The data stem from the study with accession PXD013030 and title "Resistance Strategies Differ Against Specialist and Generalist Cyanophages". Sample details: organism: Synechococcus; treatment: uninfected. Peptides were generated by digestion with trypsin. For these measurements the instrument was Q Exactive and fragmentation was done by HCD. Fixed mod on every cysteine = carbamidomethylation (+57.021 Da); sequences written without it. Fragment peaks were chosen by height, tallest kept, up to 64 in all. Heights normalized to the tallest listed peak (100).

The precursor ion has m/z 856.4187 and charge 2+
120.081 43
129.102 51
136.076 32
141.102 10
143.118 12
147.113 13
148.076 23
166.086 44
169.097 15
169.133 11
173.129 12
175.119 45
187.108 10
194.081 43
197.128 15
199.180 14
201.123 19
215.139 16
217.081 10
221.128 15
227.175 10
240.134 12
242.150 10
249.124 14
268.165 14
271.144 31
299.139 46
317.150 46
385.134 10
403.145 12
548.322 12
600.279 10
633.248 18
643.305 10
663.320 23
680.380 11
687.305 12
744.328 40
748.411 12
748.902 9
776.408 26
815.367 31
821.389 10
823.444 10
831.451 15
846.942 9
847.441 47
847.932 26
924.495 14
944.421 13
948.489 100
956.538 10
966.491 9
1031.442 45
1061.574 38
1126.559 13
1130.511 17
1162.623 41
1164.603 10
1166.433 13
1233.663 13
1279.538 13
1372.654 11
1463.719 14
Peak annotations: 120.081 imm(F) | 175.119 y1 | 221.128 a2 | 249.124 b2 | 403.145 int(TDDA) | 633.248 b6-H2O | 663.320 y5 | 776.408 y6 | 847.441 y7 | 948.489 y8 | 1061.574 y9 | 1162.623 y10 | 1233.663 y11 | 1463.719 y13
Putative peptide: FTDDATITALNSTWR - confident
Modifications: none | Chemical formula: C75H114N20O26 | Bonds covered: 9 of 14 | Neutral mass: 1710.823 Da | Order not fixed by the main ion series: F1-T2, N11-W14